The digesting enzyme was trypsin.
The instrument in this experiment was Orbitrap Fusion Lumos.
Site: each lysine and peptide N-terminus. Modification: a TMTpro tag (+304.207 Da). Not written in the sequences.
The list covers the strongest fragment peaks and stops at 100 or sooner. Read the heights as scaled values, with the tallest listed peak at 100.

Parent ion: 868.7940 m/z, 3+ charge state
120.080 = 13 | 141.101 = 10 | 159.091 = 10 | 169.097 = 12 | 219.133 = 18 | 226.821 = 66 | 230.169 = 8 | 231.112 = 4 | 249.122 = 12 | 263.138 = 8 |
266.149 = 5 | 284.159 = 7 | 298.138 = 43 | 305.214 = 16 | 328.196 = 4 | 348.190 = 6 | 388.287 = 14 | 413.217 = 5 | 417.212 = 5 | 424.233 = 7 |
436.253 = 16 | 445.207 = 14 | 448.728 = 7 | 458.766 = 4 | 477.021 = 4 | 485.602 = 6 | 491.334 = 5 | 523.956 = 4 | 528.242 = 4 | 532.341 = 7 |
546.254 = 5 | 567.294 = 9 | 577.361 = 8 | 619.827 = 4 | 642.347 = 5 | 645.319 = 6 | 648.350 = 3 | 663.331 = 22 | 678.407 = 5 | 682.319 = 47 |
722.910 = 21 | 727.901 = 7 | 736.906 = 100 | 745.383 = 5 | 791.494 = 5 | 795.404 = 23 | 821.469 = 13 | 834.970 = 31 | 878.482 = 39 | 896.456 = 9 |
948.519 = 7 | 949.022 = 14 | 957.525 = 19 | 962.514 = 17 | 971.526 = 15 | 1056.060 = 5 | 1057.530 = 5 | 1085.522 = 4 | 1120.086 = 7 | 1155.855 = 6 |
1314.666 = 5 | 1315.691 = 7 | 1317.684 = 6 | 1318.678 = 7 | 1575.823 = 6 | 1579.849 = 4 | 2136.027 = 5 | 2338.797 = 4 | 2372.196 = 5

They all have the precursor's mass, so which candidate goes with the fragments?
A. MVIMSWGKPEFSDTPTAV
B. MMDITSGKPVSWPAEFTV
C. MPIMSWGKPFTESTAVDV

The answer is B, MMDITSGKPVSWPAEFTV.

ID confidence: almost certain, 99%
Interpreted peaks: y2 at 219.133, y6 at 663.331, b1 at 436.253, b2 at 567.294, b3 at 682.319, b4 at 795.404, b5 at 896.456, b8²⁺ at 736.906, b10²⁺ at 834.970, b11²⁺ at 878.482, b12²⁺ at 971.526, b15²⁺ at 1120.086, y3-H2O at 348.190, y6-H2O at 645.319, b8-H2O²⁺ at 727.901, b12-H2O²⁺ at 962.514, int PA-CO at 141.101, int PA at 169.097, int FT-H2O at 231.112, int FT at 249.122, int PVS-H2O at 266.149, int PVS at 284.159, int PAE at 298.138, int PAEF at 445.207, int PAEFT at 546.254, int SGK at 577.361, int TSGK at 678.407, immonium F at 120.080, immonium W at 159.091, tag ion at 305.214